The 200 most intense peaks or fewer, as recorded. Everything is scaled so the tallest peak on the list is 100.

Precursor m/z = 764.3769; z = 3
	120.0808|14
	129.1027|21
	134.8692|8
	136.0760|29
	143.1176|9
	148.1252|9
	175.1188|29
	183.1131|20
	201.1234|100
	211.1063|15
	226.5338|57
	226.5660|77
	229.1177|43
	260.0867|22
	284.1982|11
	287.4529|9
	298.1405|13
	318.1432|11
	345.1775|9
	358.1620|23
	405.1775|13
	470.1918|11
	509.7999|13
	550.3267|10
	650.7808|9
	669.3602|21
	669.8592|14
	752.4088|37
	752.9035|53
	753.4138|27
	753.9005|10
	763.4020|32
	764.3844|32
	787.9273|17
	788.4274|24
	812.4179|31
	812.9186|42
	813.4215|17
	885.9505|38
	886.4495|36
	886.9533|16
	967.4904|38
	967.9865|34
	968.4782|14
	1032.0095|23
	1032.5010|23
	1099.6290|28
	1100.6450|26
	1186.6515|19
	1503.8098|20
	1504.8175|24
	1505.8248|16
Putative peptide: DLEYFSQAGFDMDRISIKR
Confidence: 90%
Share of listed intensity explained: 44%; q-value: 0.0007; Observed mass: 2290.109 Da; Stretches of unproven order: D1-L2, S6-A8, G9-D11, M12-K18
Annotated peaks:
- 175.1188: y1
- 509.7999: y8^2
- 669.3602: y11^2
- 812.4179: y14^2
- 885.9505: y15^2
- 967.4904: y16^2
- 1032.0095: y17^2
- 229.1177: b2
- 358.1620: b3
- 211.1063: b2-18
- 201.1234: a2
- 120.0808: F immonium
- 136.0760: Y immonium
- 669.8592: y11^2 iso1
- 812.9186: y14^2 iso1
- 813.4215: y14^2 iso2
- 886.4495: y15^2 iso1
- 886.9533: y15^2 iso2
- 967.9865: y16^2 iso1

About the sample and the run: The sample derives from Fomitopsis pinicola. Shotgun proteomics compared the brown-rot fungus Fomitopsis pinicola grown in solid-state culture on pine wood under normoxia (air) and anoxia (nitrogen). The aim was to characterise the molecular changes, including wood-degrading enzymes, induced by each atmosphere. The protease here was trypsin. The spectra were recorded on Orbitrap Exploris 480.